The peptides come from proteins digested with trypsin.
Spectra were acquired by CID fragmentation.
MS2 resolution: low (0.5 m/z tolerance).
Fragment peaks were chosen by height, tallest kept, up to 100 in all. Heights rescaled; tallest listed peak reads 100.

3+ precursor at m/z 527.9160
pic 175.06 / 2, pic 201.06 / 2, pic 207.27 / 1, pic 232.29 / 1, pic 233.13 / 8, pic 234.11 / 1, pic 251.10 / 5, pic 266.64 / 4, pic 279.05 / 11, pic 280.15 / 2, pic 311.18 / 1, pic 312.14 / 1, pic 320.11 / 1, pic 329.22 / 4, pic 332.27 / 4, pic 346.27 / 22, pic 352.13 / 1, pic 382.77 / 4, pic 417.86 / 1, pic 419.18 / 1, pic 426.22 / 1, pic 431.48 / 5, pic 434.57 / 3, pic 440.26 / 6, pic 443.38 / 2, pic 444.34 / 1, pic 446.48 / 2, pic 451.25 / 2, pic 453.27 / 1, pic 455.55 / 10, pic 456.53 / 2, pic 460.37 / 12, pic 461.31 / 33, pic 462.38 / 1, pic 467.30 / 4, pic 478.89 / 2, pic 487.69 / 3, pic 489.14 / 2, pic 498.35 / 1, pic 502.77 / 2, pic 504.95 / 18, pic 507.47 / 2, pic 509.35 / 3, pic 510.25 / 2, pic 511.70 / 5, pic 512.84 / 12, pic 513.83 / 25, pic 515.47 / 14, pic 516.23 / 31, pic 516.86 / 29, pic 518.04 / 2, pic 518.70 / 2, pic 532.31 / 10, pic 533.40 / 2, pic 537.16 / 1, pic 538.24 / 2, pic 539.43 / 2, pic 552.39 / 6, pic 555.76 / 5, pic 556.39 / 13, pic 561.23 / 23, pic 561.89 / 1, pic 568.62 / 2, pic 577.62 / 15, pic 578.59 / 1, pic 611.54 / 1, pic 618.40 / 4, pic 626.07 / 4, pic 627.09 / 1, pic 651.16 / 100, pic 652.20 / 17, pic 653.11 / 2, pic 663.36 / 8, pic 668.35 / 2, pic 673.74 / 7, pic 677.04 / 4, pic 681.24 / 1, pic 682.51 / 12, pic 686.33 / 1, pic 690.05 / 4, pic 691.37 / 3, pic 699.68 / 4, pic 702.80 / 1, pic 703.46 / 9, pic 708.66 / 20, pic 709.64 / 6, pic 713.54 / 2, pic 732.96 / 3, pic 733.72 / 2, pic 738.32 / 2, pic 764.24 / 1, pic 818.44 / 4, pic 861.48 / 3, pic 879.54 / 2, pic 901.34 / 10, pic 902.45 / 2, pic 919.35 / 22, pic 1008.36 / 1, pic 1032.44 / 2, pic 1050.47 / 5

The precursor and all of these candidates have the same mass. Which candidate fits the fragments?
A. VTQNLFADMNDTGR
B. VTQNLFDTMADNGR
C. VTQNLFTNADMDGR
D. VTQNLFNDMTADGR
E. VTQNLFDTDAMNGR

Option B, VTQNLFDTMADNGR. Count of matched b and y ions: 13 for A, 23 for B, 13 for C, 14 for D and 19 for E.

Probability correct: 0.99
Peak labels:
461.31 y4
516.86 b9-H2O++
513.83 y9++
561.23 b10++ or y10-H2O++
346.27 y3
504.95 y9-H2O++
556.39 b5
682.51 y12-H2O++
460.37 b8++
532.31 y5
703.46 b6
663.36 y6
440.26 y8++
1050.47 b9
818.44 b7
332.27 y6++
382.77 y7++
691.37 y12++
533.40 y5 isotope
462.38 y4 isotope